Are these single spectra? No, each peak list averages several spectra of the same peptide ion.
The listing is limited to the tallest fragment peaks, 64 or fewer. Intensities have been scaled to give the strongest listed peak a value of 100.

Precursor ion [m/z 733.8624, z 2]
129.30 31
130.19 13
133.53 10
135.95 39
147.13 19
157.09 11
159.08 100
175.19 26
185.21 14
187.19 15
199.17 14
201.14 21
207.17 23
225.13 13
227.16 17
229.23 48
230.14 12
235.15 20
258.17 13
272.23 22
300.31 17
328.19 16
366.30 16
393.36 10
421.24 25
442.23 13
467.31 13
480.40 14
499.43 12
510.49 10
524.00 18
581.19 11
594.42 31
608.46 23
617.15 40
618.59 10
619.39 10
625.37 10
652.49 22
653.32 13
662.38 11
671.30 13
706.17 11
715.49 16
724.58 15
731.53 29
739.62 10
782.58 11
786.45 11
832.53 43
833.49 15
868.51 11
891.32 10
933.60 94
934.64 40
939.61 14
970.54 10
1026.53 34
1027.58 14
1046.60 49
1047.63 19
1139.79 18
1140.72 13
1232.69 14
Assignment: YAWLTTHNSFAR - 99%
Mods: none
Formula: C68H95N19O18
Bonds covered: 10 of 11
Residues whose order the peaks leave open: F10-A11
Ions assigned:
129.30 31 ?
130.19 13 ?
133.53 10 ?
135.95 39 ?
147.13 19 ?
157.09 11 ?
159.08 100 W immonium
175.19 26 y1
185.21 14 ?
187.19 15 ?
199.17 14 ?
201.14 21 ?
207.17 23 a2
225.13 13 ?
227.16 17 ?
229.23 48 y2-NH3
230.14 12 ?
235.15 20 b2
258.17 13 ?
272.23 22 ?
300.31 17 ?
328.19 16 ?
366.30 16 y6 2+
393.36 10 y3
421.24 25 b3
442.23 13 ?
467.31 13 y8 2+
480.40 14 y4
499.43 12 ?
510.49 10 ?
524.00 18 y9 2+
581.19 11 ?
594.42 31 y5
608.46 23 ?
617.15 40 y10 2+
618.59 10 ?
619.39 10 ?
625.37 10 ?
652.49 22 y11 2+
653.32 13 ?
662.38 11 ?
671.30 13 ?
706.17 11 ?
715.49 16 ?
724.58 15 ?
731.53 29 y6
739.62 10 ?
782.58 11 ?
786.45 11 ?
832.53 43 y7
833.49 15 y7 M+1
868.51 11 ?
891.32 10 ?
933.60 94 y8
934.64 40 y8 M+1
939.61 14 ?
970.54 10 b8-NH3
1026.53 34 ?
1027.58 14 ?
1046.60 49 y9
1047.63 19 y9 M+1
1139.79 18 ?
1140.72 13 ?
1232.69 14 y10

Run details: Organism of origin: Zea mays. Spectra were acquired by HCD fragmentation. Expect fragment mass errors of up to 0.5 m/z.